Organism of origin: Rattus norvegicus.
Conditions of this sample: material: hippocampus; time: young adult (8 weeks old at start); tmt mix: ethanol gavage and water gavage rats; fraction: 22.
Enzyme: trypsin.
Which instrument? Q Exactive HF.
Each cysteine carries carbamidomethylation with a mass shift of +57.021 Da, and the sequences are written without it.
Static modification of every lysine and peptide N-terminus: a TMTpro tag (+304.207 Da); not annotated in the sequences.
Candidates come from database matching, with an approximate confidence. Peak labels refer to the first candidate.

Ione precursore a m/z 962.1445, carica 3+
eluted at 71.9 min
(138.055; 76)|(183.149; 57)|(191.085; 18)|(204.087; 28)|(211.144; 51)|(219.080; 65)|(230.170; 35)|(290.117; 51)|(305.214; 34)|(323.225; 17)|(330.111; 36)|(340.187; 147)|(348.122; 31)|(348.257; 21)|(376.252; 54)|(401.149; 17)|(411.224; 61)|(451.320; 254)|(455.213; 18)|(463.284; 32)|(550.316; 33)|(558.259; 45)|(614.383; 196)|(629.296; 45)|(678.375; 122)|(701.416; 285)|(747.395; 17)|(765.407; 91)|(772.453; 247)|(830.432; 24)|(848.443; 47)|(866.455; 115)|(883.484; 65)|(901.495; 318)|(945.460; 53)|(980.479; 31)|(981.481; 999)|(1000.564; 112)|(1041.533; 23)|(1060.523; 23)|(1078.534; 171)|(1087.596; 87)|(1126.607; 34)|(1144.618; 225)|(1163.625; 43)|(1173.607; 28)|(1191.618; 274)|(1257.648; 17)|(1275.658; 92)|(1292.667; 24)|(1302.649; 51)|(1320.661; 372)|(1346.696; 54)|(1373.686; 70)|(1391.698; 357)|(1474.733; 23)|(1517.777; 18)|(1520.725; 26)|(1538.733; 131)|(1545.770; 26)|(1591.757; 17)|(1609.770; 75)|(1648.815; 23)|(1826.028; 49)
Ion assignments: 451.320 -> y1, 614.383 -> y2, 701.416 -> y3, 772.453 -> y4, 901.495 -> y5, 1000.564 -> y6, 1087.596 -> y7, 1144.618 -> y8, 1275.658 -> y9, 1346.696 -> y10, 1060.523 -> y17++, 376.252 -> b1, 463.284 -> b2, 550.316 -> b3, 678.375 -> b4, 765.407 -> b5, 866.455 -> b6, 981.481 -> b7, 1078.534 -> b8, 1191.618 -> b9, 1320.661 -> b10, 1391.698 -> b11, 1538.733 -> b12, 1609.770 -> b13, 883.484 -> y5-H2O, 1126.607 -> y8-H2O, 1257.648 -> y9-H2O, 747.395 -> b5-H2O, 848.443 -> b6-H2O, 1173.607 -> b9-H2O, 1302.649 -> b10-H2O, 1373.686 -> b11-H2O, 1474.733 -> b12-CH4SO, 1520.725 -> b12-H2O, 1545.770 -> b13-CH4SO, 1591.757 -> b13-H2O, 348.257 -> a1, 1163.625 -> a9, 1292.667 -> a10, 183.149 -> int PL-CO, 191.085 -> int AM[+15.9949]-CO, 211.144 -> int PL, 219.080 -> int AM[+15.9949], 290.117 -> int AM[+15.9949]A, 330.111 -> int EAM[+15.9949]-H2O, 340.187 -> int PLE, 348.122 -> int EAM[+15.9949], 411.224 -> int PLEA, 455.213 -> int DPLE, 558.259 -> int PLEAM[+15.9949], 629.296 -> int PLEAM[+15.9949]A, 305.214 -> intact tag
Top candidate: ASSQSTDPLEAM[+15.9949]AMGSVEASYK
Probability correct: 99%
Competing matches: none in contention
Calculated mass: 2883.4127 Da | Precursor error: -0.4 ppm | Matched intensity: 94% | Cleavages seen: 21 of 21 | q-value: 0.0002 | Observed mass: 2883.412 Da